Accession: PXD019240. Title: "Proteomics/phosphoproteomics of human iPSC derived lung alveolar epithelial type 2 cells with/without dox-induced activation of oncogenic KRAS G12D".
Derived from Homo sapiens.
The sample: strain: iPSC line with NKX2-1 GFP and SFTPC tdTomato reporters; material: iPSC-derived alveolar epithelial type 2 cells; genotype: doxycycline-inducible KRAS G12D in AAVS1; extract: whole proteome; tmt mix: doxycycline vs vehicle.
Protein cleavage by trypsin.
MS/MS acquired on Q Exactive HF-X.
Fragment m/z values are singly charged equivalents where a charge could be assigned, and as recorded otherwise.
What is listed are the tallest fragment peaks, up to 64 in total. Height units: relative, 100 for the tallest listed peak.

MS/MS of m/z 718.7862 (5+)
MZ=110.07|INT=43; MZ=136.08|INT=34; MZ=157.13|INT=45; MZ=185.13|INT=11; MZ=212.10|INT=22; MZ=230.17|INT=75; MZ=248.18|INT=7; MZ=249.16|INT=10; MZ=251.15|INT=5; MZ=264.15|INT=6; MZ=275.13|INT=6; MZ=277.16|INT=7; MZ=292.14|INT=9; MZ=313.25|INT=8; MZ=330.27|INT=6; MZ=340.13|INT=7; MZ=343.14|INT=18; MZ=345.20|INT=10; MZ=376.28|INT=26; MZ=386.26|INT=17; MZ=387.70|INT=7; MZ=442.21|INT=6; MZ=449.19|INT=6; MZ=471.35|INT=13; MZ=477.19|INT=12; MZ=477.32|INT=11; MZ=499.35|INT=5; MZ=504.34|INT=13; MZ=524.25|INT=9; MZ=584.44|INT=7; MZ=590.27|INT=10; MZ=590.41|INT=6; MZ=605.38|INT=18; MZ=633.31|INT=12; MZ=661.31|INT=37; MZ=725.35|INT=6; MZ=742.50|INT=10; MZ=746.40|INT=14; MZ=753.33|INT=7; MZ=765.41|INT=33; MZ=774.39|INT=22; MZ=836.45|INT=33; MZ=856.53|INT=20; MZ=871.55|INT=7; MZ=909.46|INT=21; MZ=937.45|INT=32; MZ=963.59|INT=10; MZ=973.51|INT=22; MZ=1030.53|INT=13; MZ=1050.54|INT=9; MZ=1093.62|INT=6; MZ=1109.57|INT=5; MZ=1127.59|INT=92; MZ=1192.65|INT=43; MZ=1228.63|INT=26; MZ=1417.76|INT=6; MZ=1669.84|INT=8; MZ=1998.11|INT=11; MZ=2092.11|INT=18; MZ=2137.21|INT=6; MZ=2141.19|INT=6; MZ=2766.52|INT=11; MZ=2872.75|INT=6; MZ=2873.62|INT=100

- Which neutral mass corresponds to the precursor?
  3588.895 Da, the result of (m/z minus 1.00728) times 5.

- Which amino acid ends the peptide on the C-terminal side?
  K, lysine.

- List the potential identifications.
  ALSDHHIYLEGTLLK(+229.16)PNMVTPGHAC(+57.02)TQK(+229.16) (confident)

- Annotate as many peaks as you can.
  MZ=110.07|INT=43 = Imm-H; MZ=136.08|INT=34 = Imm-Y; MZ=157.13|INT=45 = a2+; MZ=185.13|INT=11 = b2+; MZ=212.10|INT=22 = PN internal; MZ=230.17|INT=75 = intact tag; MZ=248.18|INT=7 = none; MZ=249.16|INT=10 = IY-CO internal; MZ=251.15|INT=5 = HI internal; MZ=264.15|INT=6 = none; MZ=275.13|INT=6 = HH internal; MZ=277.16|INT=7 = IY internal; MZ=292.14|INT=9 = PGH internal; MZ=313.25|INT=8 = none; MZ=330.27|INT=6 = none; MZ=340.13|INT=7 = SDH internal; MZ=343.14|INT=18 = PNM internal; MZ=345.20|INT=10 = none; MZ=376.28|INT=26 = y1+; MZ=386.26|INT=17 = none; MZ=387.70|INT=7 = b7++; MZ=442.21|INT=6 = PNMV internal; MZ=449.19|INT=6 = none; MZ=471.35|INT=13 = LK(+229.16) internal; MZ=477.19|INT=12 = SDHH internal; MZ=477.32|INT=11 = none; MZ=499.35|INT=5 = none; MZ=504.34|INT=13 = y2+; MZ=524.25|INT=9 = b5+; MZ=584.44|INT=7 = LLK(+229.16) internal; MZ=590.27|INT=10 = none; MZ=590.41|INT=6 = none; MZ=605.38|INT=18 = y3+; MZ=633.31|INT=12 = a6+; MZ=661.31|INT=37 = b6+; MZ=725.35|INT=6 = none; MZ=742.50|INT=10 = none; MZ=746.40|INT=14 = a7+; MZ=753.33|INT=7 = none; MZ=765.41|INT=33 = y4+; MZ=774.39|INT=22 = b7+; MZ=836.45|INT=33 = y5+; MZ=856.53|INT=20 = none; MZ=871.55|INT=7 = none; MZ=909.46|INT=21 = a8+; MZ=937.45|INT=32 = b8+; MZ=963.59|INT=10 = none; MZ=973.51|INT=22 = y6+; MZ=1030.53|INT=13 = y7+; MZ=1050.54|INT=9 = b9+; MZ=1093.62|INT=6 = none; MZ=1109.57|INT=5 = y8-H2O+; MZ=1127.59|INT=92 = y8+; MZ=1192.65|INT=43 = none; MZ=1228.63|INT=26 = y9+; MZ=1417.76|INT=6 = none; MZ=1669.84|INT=8 = y13+; MZ=1998.11|INT=11 = none; MZ=2092.11|INT=18 = none; MZ=2137.21|INT=6 = none; MZ=2141.19|INT=6 = none; MZ=2766.52|INT=11 = none; MZ=2872.75|INT=6 = none; MZ=2873.62|INT=100 = none

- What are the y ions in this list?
  y1, y2, y3, y4, y5, y6, y7, y8, y9 and y13.

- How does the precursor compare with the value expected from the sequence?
  m/z (calc) = 718.7863; error = -0.1 ppm.

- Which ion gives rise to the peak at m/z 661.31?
  m/z 661.31 corresponds to b6+, i.e. the first 6 residues (ALSDHH), charge 1+.

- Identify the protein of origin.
  Fructose-bisphosphate aldolase A (ALDOA, P04075), residues 216 to 243.